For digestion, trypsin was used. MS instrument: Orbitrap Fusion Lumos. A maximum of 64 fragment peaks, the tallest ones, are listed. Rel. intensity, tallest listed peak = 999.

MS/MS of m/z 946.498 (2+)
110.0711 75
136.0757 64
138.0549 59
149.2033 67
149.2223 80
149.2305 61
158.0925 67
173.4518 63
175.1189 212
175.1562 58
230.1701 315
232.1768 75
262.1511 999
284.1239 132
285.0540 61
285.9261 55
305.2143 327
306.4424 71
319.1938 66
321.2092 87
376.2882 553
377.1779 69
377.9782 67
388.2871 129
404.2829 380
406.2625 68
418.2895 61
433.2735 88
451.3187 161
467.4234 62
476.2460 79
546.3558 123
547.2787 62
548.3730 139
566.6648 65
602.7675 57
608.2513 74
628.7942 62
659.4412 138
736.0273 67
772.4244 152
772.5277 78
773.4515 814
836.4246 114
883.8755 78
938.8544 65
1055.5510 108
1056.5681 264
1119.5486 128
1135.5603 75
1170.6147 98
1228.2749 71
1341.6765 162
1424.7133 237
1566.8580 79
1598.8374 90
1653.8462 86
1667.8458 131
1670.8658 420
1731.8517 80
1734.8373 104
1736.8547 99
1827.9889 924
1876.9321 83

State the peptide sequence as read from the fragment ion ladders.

In neutral form, the 2+ precursor at m/z 946.498 has a mass of 1890.981 Da.

Series: y; read from: C-terminus; start: water plus a proton (19.018):
y1 175.1189: +156.1011 = R
y2 262.1511: +87.0322 = S
y3 377.1779: +115.0268 = D
y4 476.2460: +99.0681 = V
y5 547.2787: +71.0327 = A
y7 773.4515: +226.1728 = tentatively L/I + L/I
y? 1056.5681: +283.1166 = a gap consistent with P + W
y? 1170.6147: +114.0466 = N
y? 1341.6765: +171.0618 = a gap consistent with G + N
Last y ion to MH+: 550.31 = a gap consistent with M(+15.99) + V, after taking off the terminal +304.21

b series read N-terminus first; origin at a proton (1.007):
b1 404.2829: +403.2756 = V with the terminal +304.21
b? 836.4246: +432.1417 = an unread stretch
b? 1119.5486: +283.1240 = a gap consistent with P + W

Joining the ladders at b 404.2829 and y 1341.6765: 147.04 = M(+15.99)

The steps fix (+304.21)-VM(+15.99){171.0618}N{283.1240}{226.1728}AVDSR, where a mass stands for residues that they leave open.

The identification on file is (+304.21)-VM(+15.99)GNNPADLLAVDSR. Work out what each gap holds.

The gap of 171.0618 is GN, calculated 171.064.
The gap of 283.1240 is PAD, calculated 283.117.
The gap of 226.1728 is LL, calculated 226.168.
The peptide's calculated mass is 1890.979 Da.

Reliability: 0.99
Peak assignments: y1 at 175.1189; y2 at 262.1511; y3 at 377.1779; y4 at 476.2460; y5 at 547.2787; y7 at 773.4515; y10 at 1056.5681; y11 at 1170.6147; y13 at 1341.6765; b1 at 404.2829; b5 at 836.4246; b8 at 1119.5486; y1-NH3 at 158.0925; y14-CH4SO at 1424.7133; b5-CH4SO at 772.4244; b8-CH4SO at 1055.5510; a1 at 376.2882; internal PAD at 284.1239; cleaved tag at 305.2143